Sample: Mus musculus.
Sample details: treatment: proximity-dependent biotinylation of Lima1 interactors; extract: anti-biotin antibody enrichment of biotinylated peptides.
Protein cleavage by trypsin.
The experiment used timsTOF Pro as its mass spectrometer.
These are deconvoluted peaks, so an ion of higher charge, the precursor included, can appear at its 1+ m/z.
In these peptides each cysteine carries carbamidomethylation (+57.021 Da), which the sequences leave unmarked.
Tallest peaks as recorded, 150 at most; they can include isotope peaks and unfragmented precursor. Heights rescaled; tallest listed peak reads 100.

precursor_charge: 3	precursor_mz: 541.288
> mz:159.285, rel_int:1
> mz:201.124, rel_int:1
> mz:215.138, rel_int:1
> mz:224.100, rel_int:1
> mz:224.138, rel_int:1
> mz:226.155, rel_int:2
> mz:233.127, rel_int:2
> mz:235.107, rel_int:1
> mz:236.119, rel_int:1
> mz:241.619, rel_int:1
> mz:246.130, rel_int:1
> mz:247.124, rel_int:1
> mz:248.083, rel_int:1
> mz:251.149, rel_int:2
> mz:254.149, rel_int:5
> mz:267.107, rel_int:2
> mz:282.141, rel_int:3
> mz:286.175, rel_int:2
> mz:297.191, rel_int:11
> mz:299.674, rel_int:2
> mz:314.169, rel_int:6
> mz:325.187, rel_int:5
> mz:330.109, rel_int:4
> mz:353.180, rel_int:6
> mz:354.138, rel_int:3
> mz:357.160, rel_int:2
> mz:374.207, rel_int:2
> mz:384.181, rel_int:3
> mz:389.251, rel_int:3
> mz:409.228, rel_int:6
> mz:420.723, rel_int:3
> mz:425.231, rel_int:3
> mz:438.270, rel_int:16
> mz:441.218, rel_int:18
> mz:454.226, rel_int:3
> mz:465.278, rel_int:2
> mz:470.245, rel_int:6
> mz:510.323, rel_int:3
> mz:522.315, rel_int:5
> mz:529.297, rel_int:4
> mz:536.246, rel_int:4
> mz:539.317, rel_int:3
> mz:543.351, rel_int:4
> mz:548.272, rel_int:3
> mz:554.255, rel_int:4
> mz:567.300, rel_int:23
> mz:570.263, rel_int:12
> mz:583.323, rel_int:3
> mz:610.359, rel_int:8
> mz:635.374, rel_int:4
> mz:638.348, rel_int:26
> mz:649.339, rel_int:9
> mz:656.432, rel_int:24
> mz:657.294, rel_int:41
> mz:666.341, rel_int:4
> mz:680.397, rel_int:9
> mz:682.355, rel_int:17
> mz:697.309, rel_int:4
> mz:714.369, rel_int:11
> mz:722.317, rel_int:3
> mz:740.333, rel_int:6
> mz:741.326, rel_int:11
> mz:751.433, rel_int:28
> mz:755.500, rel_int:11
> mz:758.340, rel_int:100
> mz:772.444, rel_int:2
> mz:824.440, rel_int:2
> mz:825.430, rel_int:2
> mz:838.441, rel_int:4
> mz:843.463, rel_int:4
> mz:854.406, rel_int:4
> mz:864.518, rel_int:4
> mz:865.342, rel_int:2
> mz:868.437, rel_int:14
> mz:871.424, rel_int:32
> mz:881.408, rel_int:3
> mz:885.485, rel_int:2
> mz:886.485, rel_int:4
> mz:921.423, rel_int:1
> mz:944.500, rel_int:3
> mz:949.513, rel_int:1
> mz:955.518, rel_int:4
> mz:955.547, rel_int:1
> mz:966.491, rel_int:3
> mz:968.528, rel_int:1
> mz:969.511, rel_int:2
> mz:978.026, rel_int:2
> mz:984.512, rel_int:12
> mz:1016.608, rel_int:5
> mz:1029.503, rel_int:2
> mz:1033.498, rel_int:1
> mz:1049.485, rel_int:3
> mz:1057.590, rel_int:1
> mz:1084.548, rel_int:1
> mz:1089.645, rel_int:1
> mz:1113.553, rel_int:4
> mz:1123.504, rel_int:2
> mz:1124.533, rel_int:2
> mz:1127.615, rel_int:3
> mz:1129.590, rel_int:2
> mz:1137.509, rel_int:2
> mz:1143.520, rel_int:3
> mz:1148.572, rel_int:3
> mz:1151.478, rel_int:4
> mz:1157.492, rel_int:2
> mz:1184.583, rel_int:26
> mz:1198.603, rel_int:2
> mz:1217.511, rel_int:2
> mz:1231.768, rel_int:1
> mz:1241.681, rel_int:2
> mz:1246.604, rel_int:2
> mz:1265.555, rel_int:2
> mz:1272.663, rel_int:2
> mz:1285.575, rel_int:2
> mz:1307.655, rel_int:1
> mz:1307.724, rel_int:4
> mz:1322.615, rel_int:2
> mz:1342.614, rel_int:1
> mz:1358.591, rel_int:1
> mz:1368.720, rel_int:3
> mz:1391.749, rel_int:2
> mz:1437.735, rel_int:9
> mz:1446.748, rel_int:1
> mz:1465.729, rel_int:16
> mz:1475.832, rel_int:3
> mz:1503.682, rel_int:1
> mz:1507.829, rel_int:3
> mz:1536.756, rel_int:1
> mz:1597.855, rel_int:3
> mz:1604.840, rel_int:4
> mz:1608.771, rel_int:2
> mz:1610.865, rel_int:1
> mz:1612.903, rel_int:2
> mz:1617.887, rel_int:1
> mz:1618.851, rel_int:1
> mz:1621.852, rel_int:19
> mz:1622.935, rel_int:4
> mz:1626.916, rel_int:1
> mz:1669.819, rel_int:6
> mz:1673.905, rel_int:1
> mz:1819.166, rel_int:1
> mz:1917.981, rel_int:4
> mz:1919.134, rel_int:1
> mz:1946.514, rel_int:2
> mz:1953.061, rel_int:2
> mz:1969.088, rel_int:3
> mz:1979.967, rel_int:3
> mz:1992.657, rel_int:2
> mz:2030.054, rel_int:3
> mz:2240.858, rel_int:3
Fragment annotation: y3+ +HER (441.218), y4+ +E (570.263), y5+ +S (657.294), y6+ +T (758.340), y7+ +L (871.424), y8+ +L (984.512), y9+ +E (1113.553), y10+ +A (1184.583), y11++ +I (649.339), y12+ +A (1368.720), y13+ +S[Dehydrated] (1437.735), b3+ +ALS[Dehydrated] (254.149), b4+ +A (325.187), b5+ +I (438.270), b7+ +AE (638.348), b8+ +L (751.433), b9+ +L (864.518), y6-H2O+ (740.333), y7-NH3+ (854.406), y8-H2O+ (966.491), y9-H2O++ (548.272), a3+ (226.155), a4+ (297.191), p+ (1621.852), LT internal (215.138), EH internal (267.107), IAE internal (314.169), SEH internal (354.138)
Possible peptides:
#1 ALS[Dehydrated]AIAELLTSEHER: 0.85
Mods: dehydration on S3 | Theoretical neutral mass: 1620.8471 Da | Explained intensity: 49% | Bonds covered: 11 of 14 | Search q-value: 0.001 | Stretches of unproven order: A1-L2, H13-R15